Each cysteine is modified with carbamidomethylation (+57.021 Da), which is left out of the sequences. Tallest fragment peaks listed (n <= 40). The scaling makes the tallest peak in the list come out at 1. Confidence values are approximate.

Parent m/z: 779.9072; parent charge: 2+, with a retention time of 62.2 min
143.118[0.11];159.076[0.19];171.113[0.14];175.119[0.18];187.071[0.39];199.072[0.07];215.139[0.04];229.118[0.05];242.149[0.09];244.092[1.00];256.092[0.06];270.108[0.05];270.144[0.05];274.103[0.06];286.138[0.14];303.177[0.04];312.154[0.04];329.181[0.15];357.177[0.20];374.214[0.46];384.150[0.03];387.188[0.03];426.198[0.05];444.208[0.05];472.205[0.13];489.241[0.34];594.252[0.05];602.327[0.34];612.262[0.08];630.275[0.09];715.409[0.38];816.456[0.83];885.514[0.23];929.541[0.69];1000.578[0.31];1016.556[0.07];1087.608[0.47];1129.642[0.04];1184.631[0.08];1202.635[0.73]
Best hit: DAGLDSALTLLDAQR
Match confidence: confident
Other contenders: none close
Mass error: -0.0 ppm
Share of listed intensity explained: 92%
Backbone bonds with an ion: 13 of 14
Protein: Outer membrane efflux protein (CCNA_00849, A0A0H3C7Y7)
Peak labels:
internal GL-CO 143.118
a2 159.076
internal GL 171.113
y1 175.119
b2 187.071
internal LT 215.139
internal LD 229.118
internal AGL 242.149
b3 244.092
internal DSA-H2O 256.092
internal DSA 274.103
internal GLD 286.138
y2 303.177
a4 329.181
b4 357.177
y3 374.214
internal LDSA 387.188
a5 444.208
b5 472.205
y4 489.241
y5 602.327
b7-H2O 612.262
b7 630.275
y6 715.409
y7 816.456
y8 929.541
y9 1000.578
y10 1087.608
y11-H2O 1184.631
y11 1202.635

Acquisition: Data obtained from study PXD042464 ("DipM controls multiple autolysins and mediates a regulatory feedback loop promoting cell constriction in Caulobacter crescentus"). This one is from Caulobacter vibrioides. Experimental condition: strain: NA1000 derivative; material: cells; extract: anti-FLAG co-immunoprecipitation after formaldehyde crosslinking. Proteolysis: trypsin. The measurements used Q Exactive Plus as the mass spectrometer and HCD for fragmentation.